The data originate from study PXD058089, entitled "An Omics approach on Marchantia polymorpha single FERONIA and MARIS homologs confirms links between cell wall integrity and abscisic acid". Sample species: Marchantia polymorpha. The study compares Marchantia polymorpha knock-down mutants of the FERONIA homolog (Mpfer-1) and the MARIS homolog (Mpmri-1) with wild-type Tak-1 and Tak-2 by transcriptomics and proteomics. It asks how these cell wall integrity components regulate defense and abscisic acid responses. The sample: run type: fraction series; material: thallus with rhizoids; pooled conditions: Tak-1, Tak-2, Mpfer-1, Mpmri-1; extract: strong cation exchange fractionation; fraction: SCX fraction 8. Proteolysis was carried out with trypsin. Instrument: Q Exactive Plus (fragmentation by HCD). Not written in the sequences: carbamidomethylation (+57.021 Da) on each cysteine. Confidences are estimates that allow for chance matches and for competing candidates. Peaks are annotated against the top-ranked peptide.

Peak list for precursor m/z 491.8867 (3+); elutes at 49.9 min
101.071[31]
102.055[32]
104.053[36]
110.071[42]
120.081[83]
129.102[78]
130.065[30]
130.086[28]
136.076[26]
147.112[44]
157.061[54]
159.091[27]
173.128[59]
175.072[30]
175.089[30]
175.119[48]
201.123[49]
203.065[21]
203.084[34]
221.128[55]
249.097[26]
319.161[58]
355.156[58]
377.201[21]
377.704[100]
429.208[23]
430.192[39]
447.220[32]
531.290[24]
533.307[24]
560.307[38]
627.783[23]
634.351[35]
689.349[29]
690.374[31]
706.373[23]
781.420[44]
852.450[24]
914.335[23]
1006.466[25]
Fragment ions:
y1-H2O	129.102
y3	319.161
y1	147.112
immonium H	110.071
y4-NH3	430.192
y5	560.307
immonium M	104.053
y4	447.220
immonium E	102.055
immonium Q	101.071
a2	175.072
y6	689.349
y1-NH3	130.086
immonium W	159.091
y8	1006.466
y4-H2O	429.208
y10-NH3^2	627.783
b7	914.335
b2	203.065
Ranked matches:
* SDQHWMELQGDK [0.99]
PTMs: none | Calculated monoisotopic mass: 1472.6354 Da | Mass error: +1.9 ppm | Backbone bonds with an ion: 7 of 11 | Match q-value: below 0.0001 | Neutral mass: 1472.638 Da | Residues whose order the peaks leave open: S1-D2, Q3-H4, W5-M6, G10-D11